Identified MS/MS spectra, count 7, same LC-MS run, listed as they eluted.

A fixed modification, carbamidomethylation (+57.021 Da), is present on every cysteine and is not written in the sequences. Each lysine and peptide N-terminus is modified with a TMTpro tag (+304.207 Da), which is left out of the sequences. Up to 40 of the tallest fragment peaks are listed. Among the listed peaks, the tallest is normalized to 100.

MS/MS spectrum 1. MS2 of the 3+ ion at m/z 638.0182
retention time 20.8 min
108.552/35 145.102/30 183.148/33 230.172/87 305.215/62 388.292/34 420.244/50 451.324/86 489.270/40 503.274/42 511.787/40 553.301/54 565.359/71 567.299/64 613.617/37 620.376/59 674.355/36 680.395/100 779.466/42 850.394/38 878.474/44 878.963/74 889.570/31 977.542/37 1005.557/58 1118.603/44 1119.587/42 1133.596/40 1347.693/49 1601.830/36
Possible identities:
- RESGAAEQVDNK (confidence 90%)
Source protein: Rabankyrin-5 (Ankfy1, Q810B6); Order taken from the database: R1-E7
Assigned peaks: {"tag ion": 305.215, "y1": 451.324, "b7(2+)": 503.274, "b8(2+)": 567.299, "b10(2+)": 674.355, "y3": 680.395, "y4": 779.466, "b8": 1133.596, "b10": 1347.693}

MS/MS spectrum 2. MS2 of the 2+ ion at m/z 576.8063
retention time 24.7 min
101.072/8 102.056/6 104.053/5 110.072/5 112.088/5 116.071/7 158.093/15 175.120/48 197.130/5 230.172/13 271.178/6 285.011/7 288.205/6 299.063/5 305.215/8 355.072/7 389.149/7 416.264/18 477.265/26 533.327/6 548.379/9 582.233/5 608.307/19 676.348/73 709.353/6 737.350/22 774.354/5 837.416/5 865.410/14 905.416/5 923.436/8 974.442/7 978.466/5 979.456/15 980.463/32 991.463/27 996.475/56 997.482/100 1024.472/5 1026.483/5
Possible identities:
- GDMEQIR (confidence 98%)
Source protein: Dedicator of cytokinesis protein 3 (Dock3, Q8CIQ7); Order taken from the database: G1-D2
Assigned peaks: {"immonium Q": 101.072, "immonium E": 102.056, "immonium M": 104.053, "immonium R-17": 112.088, "y1-17": 158.093, "y1": 175.120, "y2-17": 271.178, "y2": 288.205, "tag ion": 305.215, "internal MEQ": 389.149, "y3": 416.264, "b2": 477.265, "b3": 608.307, "y5": 676.348, "a4": 709.353, "b4": 737.350, "y6-17": 774.354, "a5": 837.416, "b5": 865.410}

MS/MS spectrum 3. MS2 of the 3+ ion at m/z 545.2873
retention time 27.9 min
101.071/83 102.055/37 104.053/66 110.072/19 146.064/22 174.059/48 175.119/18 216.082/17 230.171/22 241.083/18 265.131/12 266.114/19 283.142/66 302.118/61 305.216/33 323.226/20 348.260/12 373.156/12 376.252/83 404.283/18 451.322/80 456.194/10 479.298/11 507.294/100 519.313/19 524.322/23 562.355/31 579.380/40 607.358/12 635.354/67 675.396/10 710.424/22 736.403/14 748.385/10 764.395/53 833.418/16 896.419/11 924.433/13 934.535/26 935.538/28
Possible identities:
- AMQECMQK (confidence 99%)
Source protein: Mitochondrial intermembrane space import and assembly protein 40 (Chchd4, Q8VEA4); Order taken from the database: none
Assigned peaks: {"immonium Q": 101.071, "immonium E": 102.055, "immonium M": 104.053, "tag ion": 305.216, "a1": 348.260, "b1": 376.252, "y1": 451.322, "a2": 479.298, "b2": 507.294, "y2-17": 562.355, "y2": 579.380, "a3": 607.358, "b3": 635.354, "y3": 710.424, "a4": 736.403, "b4": 764.395, "b5": 924.433}

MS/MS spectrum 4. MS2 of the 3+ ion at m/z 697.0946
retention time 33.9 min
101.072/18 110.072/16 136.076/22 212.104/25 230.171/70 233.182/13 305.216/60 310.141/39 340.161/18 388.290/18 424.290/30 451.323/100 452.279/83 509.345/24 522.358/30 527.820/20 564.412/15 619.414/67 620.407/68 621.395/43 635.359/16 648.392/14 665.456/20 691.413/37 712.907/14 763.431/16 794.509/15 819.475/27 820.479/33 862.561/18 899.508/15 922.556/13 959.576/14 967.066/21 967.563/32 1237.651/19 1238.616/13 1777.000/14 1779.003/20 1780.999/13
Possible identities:
- GKMELQETIK (confidence 99%)
Source protein: NADH dehydrogenase [ubiquinone] 1 alpha subcomplex subunit 6 (Ndufa6, Q9CQZ5); Order taken from the database: G1-E4
Assigned peaks: {"immonium Q": 101.072, "tag ion": 305.216, "y1": 451.323, "b4(2+)": 527.820, "y2": 564.412, "b6(2+)": 648.392, "y3": 665.456, "parent-17(3+)": 691.413, "b7(2+)": 712.907, "b8(2+)": 763.431, "y4": 794.509, "y5": 922.556}

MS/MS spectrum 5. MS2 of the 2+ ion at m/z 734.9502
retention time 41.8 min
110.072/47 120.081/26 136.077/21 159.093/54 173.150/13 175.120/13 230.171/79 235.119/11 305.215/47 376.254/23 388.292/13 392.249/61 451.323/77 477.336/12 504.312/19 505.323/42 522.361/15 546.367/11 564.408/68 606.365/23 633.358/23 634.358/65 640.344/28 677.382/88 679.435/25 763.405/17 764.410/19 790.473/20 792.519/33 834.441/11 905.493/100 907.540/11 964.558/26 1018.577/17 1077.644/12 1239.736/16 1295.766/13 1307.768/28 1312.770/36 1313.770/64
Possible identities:
- SIGDLDLK (confidence 99%)
Source protein: Protein phosphatase Mn(2+)-dependent 1K (Ppm1k, Q8BXN7); Order taken from the database: none
Assigned peaks: {"tag ion": 305.215, "b1": 392.249, "y1": 451.323, "a2": 477.336, "b2": 505.323, "y2": 564.408, "b4": 677.382, "y3": 679.435, "b5": 790.473, "y4": 792.519, "b6": 905.493, "y5": 907.540, "y6": 964.558, "b7": 1018.577, "y7": 1077.644}

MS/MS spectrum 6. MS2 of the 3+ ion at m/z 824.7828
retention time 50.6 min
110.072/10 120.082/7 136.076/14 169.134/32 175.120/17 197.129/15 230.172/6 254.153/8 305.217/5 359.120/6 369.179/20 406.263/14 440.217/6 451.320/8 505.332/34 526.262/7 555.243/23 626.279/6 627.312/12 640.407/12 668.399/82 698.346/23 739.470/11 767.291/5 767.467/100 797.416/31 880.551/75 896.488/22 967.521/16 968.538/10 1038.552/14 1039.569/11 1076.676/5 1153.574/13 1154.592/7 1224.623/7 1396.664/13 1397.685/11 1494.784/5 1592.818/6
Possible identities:
- TVYVLPVGDADAAVVATTSYR (confidence 99%)
Source protein: MAP6 domain-containing protein 1 (Map6d1, Q14BB9); Order taken from the database: P6-V7, G8-D9, T18-Y20
Assigned peaks: {"immonium Y": 136.076, "internal PV-28": 169.134, "y1": 175.120, "internal PV": 197.129, "internal PVG": 254.153, "tag ion": 305.217, "internal GDAD": 359.120, "internal PVGD": 369.179, "b1": 406.263, "internal PVGDA": 440.217, "b2": 505.332, "y4": 526.262, "internal PVGDAD": 555.243, "y5": 627.312, "a3": 640.407, "b3": 668.399, "y6": 698.346, "a4": 739.470, "b4": 767.467, "y7": 797.416, "b5": 880.551, "y8": 896.488, "y9": 967.521, "y10": 1038.552, "b7": 1076.676, "y11": 1153.574, "y12": 1224.623, "y14": 1396.664, "y16": 1592.818}

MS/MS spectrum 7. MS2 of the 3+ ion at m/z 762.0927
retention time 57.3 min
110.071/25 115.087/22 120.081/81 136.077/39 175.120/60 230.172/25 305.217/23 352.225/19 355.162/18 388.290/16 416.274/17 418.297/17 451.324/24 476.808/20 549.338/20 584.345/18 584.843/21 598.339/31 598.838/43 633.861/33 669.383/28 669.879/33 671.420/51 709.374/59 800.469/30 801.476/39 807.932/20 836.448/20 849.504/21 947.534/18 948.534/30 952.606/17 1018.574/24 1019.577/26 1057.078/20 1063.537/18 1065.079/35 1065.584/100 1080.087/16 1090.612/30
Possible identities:
- RLEYISEAAFEGLVNLR (confidence 90%)
Source protein: Leucine-rich repeat-containing protein 4B (Lrrc4b, P0C192); Order taken from the database: R1-E3, Y4-E7, G12-L16
Assigned peaks: {"immonium F": 120.081, "immonium Y": 136.077, "y1": 175.120, "tag ion": 305.217, "b3(2+)": 352.225, "b7(2+)": 598.339, "b7(2+) iso1": 598.838, "b8(2+)": 633.861, "b9(2+)": 669.383, "b9(2+) iso1": 669.879, "y6": 671.420, "y7": 800.469, "y8": 947.534, "y9": 1018.574, "y9 iso1": 1019.577}

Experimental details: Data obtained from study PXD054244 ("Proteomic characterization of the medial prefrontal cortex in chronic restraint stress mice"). Sample: Mus musculus. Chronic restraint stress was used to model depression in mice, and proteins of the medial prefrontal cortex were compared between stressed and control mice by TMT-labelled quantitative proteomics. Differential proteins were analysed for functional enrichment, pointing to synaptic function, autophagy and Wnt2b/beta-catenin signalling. The peptides come from proteins digested with trypsin. Measurements were performed with Orbitrap Fusion Lumos as the instrument.